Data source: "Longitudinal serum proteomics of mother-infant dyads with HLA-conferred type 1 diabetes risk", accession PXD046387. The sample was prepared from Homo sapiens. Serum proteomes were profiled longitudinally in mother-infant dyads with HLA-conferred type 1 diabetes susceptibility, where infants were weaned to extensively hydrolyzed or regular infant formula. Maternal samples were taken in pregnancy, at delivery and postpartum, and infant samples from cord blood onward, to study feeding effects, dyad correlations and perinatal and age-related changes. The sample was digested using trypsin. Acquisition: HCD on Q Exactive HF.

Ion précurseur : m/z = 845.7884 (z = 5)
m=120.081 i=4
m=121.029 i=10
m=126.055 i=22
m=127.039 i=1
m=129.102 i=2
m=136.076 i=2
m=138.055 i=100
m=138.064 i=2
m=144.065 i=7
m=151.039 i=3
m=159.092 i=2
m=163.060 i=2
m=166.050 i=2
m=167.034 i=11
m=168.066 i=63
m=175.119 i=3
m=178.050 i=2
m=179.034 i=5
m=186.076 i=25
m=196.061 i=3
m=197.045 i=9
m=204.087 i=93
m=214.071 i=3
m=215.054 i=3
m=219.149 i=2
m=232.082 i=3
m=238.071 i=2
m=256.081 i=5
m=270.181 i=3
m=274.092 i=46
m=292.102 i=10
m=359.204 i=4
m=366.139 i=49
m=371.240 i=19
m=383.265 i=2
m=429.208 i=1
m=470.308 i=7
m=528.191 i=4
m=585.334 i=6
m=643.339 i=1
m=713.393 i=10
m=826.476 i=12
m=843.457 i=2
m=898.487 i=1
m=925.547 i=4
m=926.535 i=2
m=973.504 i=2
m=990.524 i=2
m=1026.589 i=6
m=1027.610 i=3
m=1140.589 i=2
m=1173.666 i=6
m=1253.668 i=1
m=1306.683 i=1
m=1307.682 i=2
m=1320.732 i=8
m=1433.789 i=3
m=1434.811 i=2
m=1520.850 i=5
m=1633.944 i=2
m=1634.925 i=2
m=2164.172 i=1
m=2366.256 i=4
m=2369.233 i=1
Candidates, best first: unidentified